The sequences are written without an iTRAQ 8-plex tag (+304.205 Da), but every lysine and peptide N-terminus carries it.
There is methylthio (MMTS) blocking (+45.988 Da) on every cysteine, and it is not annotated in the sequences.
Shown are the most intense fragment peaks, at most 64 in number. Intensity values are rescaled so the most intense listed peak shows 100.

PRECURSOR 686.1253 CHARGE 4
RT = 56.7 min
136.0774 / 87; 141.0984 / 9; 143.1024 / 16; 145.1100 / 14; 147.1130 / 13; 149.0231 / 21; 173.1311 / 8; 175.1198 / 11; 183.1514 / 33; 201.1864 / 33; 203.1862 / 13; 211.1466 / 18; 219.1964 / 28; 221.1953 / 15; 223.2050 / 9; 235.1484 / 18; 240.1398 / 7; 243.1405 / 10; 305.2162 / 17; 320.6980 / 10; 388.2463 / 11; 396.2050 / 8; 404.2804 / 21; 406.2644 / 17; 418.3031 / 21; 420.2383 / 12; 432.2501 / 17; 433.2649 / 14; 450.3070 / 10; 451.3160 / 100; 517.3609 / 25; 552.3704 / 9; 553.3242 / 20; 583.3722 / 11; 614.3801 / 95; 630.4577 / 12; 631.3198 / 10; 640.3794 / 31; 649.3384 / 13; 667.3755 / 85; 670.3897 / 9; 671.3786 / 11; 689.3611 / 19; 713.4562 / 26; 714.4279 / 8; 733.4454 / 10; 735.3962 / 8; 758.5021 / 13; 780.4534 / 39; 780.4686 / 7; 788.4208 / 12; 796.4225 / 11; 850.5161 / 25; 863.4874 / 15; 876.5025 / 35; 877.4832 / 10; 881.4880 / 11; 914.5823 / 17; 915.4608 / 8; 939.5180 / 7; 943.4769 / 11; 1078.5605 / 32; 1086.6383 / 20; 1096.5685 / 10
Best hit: TFNLTAGSLESTEPIYVYK [firm, 99%]
Modifications: only the fixed ones
Mass error: -2.3 ppm
Explained intensity: 42%
Cleavages seen: 10 of 18
Protein's organism: Homo sapiens
Residues whose order the peaks leave open: A6-E13, P14-I15
Fragment annotation: Y immonium at 136.0774, b1 at 406.2644, y1 at 451.3160, b2 at 553.3242, y2 at 614.3801, b3 at 667.3755, y3 at 713.4562, b4 at 780.4534, b5-H2O at 863.4874, y4 at 876.5025, b5 at 881.4880, y6 at 1086.6383

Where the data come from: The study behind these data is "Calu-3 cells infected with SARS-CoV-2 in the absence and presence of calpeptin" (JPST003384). Sampled organism(s): Homo sapiens. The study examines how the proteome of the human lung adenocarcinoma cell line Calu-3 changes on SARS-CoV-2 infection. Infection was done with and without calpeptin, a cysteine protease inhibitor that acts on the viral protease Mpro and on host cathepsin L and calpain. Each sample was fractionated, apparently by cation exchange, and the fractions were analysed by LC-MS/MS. Experimental condition: strain: Calu-3; material: cells. Proteolysis was carried out with trypsin. Instrument of acquisition: TripleTOF 5600.